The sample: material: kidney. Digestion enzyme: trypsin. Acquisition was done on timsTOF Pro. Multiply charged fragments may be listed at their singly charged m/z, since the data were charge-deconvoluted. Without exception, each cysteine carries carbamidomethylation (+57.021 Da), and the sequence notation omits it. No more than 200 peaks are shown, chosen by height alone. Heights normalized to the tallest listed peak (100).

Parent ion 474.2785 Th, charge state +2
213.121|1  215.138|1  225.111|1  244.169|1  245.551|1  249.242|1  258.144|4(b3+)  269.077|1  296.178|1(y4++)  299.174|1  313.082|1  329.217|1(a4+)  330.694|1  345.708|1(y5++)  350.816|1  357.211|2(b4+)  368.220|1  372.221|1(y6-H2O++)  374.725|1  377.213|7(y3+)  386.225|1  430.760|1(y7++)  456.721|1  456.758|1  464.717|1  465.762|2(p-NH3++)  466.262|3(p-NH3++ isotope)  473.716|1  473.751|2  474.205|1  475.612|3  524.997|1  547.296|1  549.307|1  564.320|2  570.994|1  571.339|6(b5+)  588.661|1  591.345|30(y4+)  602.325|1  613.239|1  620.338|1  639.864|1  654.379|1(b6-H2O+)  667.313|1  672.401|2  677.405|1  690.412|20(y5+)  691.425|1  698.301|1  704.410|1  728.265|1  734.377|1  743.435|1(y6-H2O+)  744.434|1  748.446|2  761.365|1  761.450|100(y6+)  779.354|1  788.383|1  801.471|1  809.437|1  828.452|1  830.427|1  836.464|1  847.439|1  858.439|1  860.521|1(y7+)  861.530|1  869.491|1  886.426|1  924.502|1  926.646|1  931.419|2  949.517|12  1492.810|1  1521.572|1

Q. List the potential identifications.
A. SVAVK(hib)TTR
Certainty: 90%
Runners-up: none found

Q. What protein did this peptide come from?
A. Ubiquitin carboxyl-terminal hydrolase 5 (Usp5, P56399), residues 554 to 561.